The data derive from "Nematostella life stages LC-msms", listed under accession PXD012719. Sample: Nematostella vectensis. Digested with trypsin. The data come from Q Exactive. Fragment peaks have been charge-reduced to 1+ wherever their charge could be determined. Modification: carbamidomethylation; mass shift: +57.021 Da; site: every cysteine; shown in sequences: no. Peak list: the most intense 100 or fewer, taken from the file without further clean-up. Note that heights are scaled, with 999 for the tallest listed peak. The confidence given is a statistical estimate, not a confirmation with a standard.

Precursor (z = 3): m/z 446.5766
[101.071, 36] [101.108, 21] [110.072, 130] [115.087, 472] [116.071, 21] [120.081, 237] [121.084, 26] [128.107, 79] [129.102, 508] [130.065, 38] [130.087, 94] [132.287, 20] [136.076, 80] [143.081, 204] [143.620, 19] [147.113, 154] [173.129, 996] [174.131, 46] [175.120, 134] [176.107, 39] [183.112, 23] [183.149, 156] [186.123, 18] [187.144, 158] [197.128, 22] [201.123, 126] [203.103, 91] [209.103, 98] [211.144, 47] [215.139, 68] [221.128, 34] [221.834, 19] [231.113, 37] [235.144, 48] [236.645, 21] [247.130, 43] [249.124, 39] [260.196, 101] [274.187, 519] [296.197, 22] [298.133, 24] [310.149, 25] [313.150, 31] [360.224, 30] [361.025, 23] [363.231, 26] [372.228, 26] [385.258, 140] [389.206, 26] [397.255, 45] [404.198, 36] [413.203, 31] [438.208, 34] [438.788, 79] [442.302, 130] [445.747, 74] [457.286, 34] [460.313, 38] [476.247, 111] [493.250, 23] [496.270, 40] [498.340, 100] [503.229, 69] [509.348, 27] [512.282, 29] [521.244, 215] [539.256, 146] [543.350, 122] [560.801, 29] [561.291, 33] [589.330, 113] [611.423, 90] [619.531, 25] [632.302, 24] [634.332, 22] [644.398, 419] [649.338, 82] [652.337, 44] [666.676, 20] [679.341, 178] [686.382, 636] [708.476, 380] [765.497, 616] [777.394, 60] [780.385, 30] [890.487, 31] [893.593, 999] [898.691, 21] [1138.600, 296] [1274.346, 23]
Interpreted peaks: y(1) +R 175.120, y(2) +V 274.187, y(4) +SD 476.247, y(5) +L 589.330, y(6) +P 686.382, b(2) +AH 209.103, b(3) +T 310.149, b(4) +Q 438.208, b(5) +T 539.256, b(6) +L 652.337, b(5)-18 521.244, b(6)-18 634.332, internal PLSD 413.203, Imm-Q 101.071, Imm-H 110.072
Candidates, best first: {"AHTQTLPLSDVR": "99%"}
Chemical formula: C57H96N18O19
Bonds covered: 9 of 11
Measured neutral mass: 1336.708 Da
Residues whose order the peaks leave open: A1-H2, S9-D10